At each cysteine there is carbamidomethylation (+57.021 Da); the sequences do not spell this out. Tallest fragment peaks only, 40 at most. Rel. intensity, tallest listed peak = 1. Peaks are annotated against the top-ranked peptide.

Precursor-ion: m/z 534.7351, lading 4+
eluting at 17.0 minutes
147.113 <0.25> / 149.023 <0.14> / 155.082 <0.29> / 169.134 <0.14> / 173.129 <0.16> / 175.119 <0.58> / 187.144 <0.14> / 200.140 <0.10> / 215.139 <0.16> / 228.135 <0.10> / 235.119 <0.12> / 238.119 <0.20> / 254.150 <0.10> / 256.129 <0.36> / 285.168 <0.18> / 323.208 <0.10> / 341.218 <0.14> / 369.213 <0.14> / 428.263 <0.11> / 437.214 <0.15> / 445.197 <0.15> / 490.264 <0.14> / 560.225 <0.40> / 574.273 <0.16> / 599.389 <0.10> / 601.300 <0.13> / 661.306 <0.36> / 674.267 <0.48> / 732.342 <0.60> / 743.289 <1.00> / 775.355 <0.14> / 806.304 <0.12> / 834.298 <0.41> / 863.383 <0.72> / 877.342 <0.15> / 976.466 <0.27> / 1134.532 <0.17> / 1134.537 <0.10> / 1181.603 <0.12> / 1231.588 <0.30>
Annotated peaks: y1 +R = 175.119; y3 +FD = 437.214; y4 +H = 574.273; y5 +S = 661.306; y6 +A = 732.342; y7 +M = 863.383; y8 +L = 976.466; y10 +GT = 1134.537; y11 +P = 1231.588; b2 +RQ = 285.168; b3 +C = 445.197; b4 +D = 560.225; b5 +N = 674.267; b6 +C = 834.298; a6 = 806.304; int(PG) = 155.082; int(TL-CO) = 187.144; int(TL) = 215.139; int(PGT-H2O) = 238.119; int(PGT) = 256.129; int(PGTL) = 369.213
Proposed sequence: RQCDNCAPGTLMASHFDR
ID confidence: very high
Modifications: only the fixed ones | Calculated monoisotopic mass: 2134.9095 Da | Mass error: +0.8 ppm | Intensity explained: 65% | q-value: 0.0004 | From protein: Ribosomal protein S27a, putative (PF3D7_1402500, Q8IM64) | Taxon: Plasmodium falciparum | Precursor neutral mass: 2134.911 Da | Order not shown by the fragments: R1-Q2, G9-T10, F16-D17

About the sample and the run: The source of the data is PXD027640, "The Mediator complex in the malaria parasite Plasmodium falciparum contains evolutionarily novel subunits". Source species: Plasmodium falciparum 3D7. Sample conditions: strain: 3D7; genotype: PfMed31 HA-tagged; treatment: bait: PfMed31-HA. enzyme=trypsin. Acquired on Q Exactive.